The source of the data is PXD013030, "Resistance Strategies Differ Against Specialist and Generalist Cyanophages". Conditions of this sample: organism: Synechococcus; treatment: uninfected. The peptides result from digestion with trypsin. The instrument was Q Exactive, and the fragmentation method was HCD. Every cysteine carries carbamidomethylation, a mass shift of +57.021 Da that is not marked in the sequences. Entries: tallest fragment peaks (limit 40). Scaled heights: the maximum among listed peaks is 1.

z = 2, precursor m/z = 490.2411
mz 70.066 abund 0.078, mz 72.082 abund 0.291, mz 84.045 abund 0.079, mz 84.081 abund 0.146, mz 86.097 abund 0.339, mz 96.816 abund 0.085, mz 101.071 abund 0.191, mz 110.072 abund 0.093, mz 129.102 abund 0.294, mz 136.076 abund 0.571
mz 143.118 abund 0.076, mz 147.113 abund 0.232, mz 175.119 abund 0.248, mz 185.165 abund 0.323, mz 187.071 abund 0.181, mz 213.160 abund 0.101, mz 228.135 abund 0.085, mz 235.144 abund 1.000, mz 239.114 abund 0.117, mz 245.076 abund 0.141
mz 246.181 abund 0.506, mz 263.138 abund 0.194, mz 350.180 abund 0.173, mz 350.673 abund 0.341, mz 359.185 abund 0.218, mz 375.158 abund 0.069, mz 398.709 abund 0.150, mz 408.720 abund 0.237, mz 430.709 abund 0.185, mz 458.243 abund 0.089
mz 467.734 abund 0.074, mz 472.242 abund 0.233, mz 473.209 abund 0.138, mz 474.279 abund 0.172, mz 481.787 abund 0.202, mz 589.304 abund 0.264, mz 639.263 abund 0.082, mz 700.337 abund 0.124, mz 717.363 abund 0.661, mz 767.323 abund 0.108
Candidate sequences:
- LVQSEM(+15.99)EK | good, 90%
Monoisotopic mass: 978.4692 Da
Precursor error: -1.6 ppm
Explained intensity: 26%
Cleavages seen: 3 of 7
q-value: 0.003
Observed mass: 978.468 Da
Residues whose order the peaks leave open: L1-V2, S4-E7
Fragment assignments:
72.082  Imm-V
84.045  Imm-E-H2O
84.081  Imm-K-NH3
86.097  Imm-L/I
101.071  Imm-Q
129.102  y1-H2O
147.113  y1
185.165  a2
213.160  b2
375.158  y6-H2O 2+
458.243  prec-CH4SO 2+
639.263  y5
767.323  y6